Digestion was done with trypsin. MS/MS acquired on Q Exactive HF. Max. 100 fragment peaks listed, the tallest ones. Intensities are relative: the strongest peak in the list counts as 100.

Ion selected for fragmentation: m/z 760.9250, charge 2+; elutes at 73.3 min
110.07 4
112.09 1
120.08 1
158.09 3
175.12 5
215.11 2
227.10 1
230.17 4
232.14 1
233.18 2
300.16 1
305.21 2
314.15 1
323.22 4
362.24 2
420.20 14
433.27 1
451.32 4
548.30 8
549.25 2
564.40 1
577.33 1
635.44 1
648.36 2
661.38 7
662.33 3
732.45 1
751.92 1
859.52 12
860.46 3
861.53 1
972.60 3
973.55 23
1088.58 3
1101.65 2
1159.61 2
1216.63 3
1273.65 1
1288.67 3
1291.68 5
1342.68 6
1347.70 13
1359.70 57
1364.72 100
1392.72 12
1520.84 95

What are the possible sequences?
(tmtpro)-GADLVVIEGMGR
Match confidence: 99%

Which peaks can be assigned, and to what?
112.09 -> immonium R-NH3; 158.09 -> y1-NH3; 175.12 -> y1; 215.11 -> y2-NH3; 232.14 -> y2; 300.16 -> ADL internal; 305.21 -> tag ion; 362.24 -> b1; 420.20 -> y4; 433.27 -> b2; 548.30 -> b3; 549.25 -> y5; 661.38 -> b4; 662.33 -> y6; 751.92 -> precursor-H2O++; 859.52 -> b6; 860.46 -> y8; 972.60 -> b7; 973.55 -> y9; 1088.58 -> y10; 1101.65 -> b8; 1159.61 -> y11; 1520.84 -> precursor

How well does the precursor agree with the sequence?
The calculated value is m/z 760.9249, and the resulting error is +0.1 ppm.

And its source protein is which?
4'-phosphopantetheine phosphatase (Pank4, Q923S8), residues 717 to 728.